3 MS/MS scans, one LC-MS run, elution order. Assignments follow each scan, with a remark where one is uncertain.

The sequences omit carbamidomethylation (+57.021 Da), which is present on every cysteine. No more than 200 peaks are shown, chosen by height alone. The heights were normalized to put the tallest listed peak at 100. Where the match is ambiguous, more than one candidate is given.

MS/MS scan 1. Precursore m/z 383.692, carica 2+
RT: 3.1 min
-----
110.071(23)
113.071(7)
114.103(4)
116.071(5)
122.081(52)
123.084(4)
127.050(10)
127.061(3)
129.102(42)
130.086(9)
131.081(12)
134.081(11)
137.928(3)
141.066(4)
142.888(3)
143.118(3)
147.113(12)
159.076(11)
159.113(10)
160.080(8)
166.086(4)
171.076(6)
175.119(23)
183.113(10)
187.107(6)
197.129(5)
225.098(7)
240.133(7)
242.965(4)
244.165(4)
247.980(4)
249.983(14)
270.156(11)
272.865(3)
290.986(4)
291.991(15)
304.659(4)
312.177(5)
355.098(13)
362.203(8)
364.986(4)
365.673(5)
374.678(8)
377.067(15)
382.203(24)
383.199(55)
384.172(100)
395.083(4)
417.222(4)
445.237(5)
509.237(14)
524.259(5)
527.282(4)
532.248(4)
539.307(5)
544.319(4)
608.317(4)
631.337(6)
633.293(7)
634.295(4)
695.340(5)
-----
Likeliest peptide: ASVM[Oxidation]TNK (0.90)
PTMs: oxidation on M4
Formula: C30H55N9O12S
Bonds covered: 5 of 6
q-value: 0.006
Observed mass: 765.369 Da
Order not fixed by the main ion series: T5-N6
Assigned peaks: y1-H2O 129.102, y1-NH3 130.086, a2 131.081, b2-H2O 141.066, y1 147.113, b2 159.076, b3-H2O 240.133, y5 2+ 304.659, y3 362.203, y4-CH4SO 445.237, y4 509.237, y6-CH4SO 631.337, y6 695.340

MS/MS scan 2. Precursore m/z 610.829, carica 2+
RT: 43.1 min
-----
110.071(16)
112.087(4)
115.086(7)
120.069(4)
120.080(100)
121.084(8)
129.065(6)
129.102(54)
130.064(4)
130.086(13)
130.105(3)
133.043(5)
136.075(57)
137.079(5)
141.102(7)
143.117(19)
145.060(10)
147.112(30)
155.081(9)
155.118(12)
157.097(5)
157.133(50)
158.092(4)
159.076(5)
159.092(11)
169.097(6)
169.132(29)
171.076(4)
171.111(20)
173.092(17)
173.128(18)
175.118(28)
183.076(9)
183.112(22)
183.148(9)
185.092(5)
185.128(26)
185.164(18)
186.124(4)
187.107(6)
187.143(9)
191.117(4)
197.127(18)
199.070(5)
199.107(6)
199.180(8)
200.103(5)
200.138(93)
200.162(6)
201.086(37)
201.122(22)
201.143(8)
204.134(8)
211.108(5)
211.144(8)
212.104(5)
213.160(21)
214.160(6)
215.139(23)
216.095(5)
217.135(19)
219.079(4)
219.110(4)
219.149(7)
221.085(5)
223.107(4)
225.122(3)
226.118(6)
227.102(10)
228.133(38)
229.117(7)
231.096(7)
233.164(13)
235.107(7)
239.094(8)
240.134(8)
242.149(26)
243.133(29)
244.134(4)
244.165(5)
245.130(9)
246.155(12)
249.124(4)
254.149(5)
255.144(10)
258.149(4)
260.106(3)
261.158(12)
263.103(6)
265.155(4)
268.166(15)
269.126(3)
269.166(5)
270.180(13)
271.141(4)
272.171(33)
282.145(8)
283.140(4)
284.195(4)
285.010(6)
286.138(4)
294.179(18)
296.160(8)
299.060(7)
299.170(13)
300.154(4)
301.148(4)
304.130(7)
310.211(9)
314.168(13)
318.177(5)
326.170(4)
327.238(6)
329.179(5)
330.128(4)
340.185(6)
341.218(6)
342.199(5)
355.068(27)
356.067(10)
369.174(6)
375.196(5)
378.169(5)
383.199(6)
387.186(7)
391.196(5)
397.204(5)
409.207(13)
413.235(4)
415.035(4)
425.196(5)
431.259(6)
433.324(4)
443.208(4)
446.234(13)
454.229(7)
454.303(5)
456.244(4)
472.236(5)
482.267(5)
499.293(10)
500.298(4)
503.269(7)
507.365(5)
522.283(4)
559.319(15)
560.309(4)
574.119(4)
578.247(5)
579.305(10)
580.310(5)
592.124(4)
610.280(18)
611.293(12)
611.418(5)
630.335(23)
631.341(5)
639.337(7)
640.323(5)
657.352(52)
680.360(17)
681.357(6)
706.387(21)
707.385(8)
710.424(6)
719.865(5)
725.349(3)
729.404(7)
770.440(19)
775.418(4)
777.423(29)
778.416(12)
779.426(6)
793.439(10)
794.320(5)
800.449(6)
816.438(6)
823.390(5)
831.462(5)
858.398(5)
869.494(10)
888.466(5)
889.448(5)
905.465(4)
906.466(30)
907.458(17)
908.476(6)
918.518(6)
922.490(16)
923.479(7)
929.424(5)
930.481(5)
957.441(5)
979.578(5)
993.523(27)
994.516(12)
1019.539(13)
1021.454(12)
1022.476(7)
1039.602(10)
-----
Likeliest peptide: not identified
Observed mass: 1219.643 Da

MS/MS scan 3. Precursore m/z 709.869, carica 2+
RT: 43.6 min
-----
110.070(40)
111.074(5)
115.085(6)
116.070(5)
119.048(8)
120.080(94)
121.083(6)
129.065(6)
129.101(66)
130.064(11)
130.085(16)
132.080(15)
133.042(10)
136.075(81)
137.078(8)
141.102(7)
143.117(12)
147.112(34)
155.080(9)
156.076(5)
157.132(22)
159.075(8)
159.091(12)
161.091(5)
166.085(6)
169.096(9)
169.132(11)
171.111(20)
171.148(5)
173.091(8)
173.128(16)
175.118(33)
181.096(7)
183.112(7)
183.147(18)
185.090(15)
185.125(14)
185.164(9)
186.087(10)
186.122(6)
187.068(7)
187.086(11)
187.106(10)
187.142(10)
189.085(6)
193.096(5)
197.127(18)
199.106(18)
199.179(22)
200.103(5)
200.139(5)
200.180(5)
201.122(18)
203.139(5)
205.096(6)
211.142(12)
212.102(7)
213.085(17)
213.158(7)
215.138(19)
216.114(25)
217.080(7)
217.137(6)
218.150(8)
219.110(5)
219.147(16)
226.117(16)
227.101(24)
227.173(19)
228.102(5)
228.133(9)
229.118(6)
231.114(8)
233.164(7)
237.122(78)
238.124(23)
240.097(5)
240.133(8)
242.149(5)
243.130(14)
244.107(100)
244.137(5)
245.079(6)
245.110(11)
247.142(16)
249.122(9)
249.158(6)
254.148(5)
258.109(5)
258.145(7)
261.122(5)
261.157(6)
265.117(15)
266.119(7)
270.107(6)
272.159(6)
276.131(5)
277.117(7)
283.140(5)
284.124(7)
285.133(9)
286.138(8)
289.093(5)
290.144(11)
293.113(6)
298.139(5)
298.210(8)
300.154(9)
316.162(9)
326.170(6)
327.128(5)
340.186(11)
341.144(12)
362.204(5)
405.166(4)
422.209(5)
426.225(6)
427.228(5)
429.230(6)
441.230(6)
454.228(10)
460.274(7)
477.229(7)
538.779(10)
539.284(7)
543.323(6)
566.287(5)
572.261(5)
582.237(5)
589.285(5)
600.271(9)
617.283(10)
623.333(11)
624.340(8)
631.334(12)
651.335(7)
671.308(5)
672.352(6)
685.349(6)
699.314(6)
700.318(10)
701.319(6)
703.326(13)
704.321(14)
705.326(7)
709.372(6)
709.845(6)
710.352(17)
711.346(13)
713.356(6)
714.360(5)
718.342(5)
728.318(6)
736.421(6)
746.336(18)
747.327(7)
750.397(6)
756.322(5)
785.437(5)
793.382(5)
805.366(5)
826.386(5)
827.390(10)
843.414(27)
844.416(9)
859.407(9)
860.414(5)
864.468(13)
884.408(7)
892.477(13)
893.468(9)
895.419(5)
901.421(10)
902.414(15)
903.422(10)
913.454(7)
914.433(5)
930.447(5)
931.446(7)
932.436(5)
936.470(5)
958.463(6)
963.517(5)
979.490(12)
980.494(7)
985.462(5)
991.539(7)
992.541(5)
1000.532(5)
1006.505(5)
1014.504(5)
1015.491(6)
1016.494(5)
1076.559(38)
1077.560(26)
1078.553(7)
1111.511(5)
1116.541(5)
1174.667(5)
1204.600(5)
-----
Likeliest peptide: not identified
Observed mass: 1417.723 Da

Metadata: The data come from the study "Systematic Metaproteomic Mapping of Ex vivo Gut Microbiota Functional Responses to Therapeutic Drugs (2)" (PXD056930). The study tests how 312 therapeutic compounds affect the metaproteomes of six ex vivo cultured human gut microbiota, looking at functional redundancy and antimicrobial resistance proteins. This deposit holds two label-free runs from the drug-screen plates. The sample was digested using trypsin. Precursors were fragmented using HCD; instrument: Orbitrap Exploris 480.